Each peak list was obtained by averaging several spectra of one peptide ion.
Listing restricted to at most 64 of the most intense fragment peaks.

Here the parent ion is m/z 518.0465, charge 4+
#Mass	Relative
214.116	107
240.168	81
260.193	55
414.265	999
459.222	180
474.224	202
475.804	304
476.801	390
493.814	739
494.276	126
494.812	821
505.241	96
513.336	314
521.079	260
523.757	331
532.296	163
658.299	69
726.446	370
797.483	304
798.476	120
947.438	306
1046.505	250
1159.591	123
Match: TSDGKPFVDVLIAGGVVPGIK
Estimated confidence: highly likely, 90%
Modifications: none
Matched intensity: 55%
Bonds covered: 8 of 20
Order not shown by the fragments: T1-D9, G14-V16, P18-G19, I20-K21
Fragment assignments: y2 at 260.193, y4 at 414.265, y5 at 513.336, y8 at 726.446, y9 at 797.483, b9 at 947.438, b9(2+) at 474.224, b10 at 1046.505, b10(2+) at 523.757, b11 at 1159.591, int. GGV at 214.116, int. PFVD at 459.222, y9+i at 798.476

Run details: This one is from Zea mays. Acquired with CID fragmentation.